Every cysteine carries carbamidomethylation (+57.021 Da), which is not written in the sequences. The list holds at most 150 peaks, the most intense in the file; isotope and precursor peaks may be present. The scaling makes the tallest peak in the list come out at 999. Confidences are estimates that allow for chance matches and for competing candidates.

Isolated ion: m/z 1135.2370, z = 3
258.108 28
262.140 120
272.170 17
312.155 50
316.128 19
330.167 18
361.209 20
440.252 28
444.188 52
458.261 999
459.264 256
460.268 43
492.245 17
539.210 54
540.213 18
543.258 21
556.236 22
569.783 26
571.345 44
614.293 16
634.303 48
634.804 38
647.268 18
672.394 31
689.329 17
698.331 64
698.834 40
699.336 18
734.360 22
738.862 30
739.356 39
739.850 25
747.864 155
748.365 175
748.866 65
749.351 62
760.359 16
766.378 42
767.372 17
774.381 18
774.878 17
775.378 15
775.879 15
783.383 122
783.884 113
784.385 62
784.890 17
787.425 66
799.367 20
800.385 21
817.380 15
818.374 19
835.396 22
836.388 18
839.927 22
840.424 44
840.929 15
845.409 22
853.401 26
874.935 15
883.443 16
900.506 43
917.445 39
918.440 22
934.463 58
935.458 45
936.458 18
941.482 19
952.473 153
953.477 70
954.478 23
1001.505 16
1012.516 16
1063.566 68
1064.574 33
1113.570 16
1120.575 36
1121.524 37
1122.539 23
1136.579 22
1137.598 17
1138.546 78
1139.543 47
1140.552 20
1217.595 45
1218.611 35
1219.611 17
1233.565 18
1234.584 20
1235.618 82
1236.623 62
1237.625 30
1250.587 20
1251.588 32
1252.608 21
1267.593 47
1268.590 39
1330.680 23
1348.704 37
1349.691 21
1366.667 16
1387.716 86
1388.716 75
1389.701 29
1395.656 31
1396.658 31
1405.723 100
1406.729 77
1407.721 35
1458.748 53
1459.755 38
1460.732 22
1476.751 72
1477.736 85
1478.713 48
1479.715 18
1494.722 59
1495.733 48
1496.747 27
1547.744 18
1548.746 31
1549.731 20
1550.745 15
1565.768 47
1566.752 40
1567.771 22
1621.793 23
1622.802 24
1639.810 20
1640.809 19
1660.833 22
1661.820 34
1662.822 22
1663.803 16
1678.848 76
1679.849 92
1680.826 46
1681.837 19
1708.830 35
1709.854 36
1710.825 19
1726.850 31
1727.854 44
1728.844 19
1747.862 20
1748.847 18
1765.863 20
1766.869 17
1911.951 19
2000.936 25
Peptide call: QPENSPLSVWEQVAISYAGLNGYIDTIPVDK
Assignment confidence: 98%
Alternative assignments: -
Molecular formula: C154H235N37O50 | Mass error: -2.7 ppm | Bonds covered: 20 of 30 | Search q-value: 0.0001 | Protein's organism: Synechocystis sp. | Measured neutral mass: 3402.689 Da
Peak annotations:
- 458.261: y(4)
- 459.264: y(4) 13C
- 748.365: b(7)-H2O
- 952.473: b(9)
- 262.140: y(2)
- 1679.849: b(15) 13C
- 1387.716: y(13)-NH3
- 1138.546: b(10)
- 1678.848: b(15)
- 1388.716: y(13)-NH3 13C
- 953.477: b(9) 13C
- 1063.566: y(9)
- 787.425: y(7)
- 749.351: b(7)-NH3
- 1494.722: b(13)
- 934.463: b(9)-H2O
- 539.210: b(5)-NH3
- 1458.748: y(14)-NH3
- 444.188: int. WEQ
- 312.155: int. PVD
- 1495.733: b(13) 13C
- 1267.593: b(11)
- 1565.768: b(14)
- 1139.543: b(10) 13C
- 1217.595: y(11)-NH3
- 935.458: b(9)-H2O 13C
- 571.345: y(5)
- 460.268: y(4) 13C2
- 900.506: y(8)
- 766.378: b(7)
- 1268.590: b(11) 13C
- 1459.755: y(14)-NH3 13C
- 1121.524: b(10)-NH3
- 1120.575: y(10)
- 1708.830: y(16)-NH3
- 1661.820: b(15)-NH3
- 1064.574: y(9) 13C
- 1548.746: b(14)-NH3
- 1396.658: b(12) 13C
- 1395.656: b(12)
- 672.394: y(6)
- 440.252: y(4)-H2O
- 258.108: int. EQ
- 1496.747: b(13) 13C2
- 853.401: b(8)
- 1622.802: y(15)-NH3 13C
- 1621.793: y(15)-NH3
- 954.478: b(9) 13C2
- 1330.680: y(12)-NH3
- 556.236: b(5)
- 1660.833: b(15)-H2O
- 1662.822: b(15)-NH3 13C
- 835.396: b(8)-H2O
- 543.258: int. VWEQ
- 1140.552: b(10) 13C2
- 1765.863: b(16)
- 1747.862: b(16)-H2O
- 361.209: y(3)
- 316.128: int. WE
- 836.388: b(8)-NH3
- 936.458: b(9)-H2O 13C2
- 330.167: int. IDT
- 540.213: b(5)-NH3 13C
- 1547.744: b(14)-H2O
- 1766.869: b(16) 13C

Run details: The sample originates from Synechocystis sp. PCC 6803 substr. GT-S. The study aims to model the structure of the cyanobacterial phycobilisome core and its coupling to the photosystems. Isolated phycobilisome core preparations were cross-linked with an isotope-coded cross-linker, and the cross-links were identified by mass spectrometry. The cross-link restraints were combined with homology modeling. Recorded for this sample: treatment: BS3 chemical cross-linking. Enzyme used for proteolysis: trypsin. Analysis was carried out on Q Exactive HF.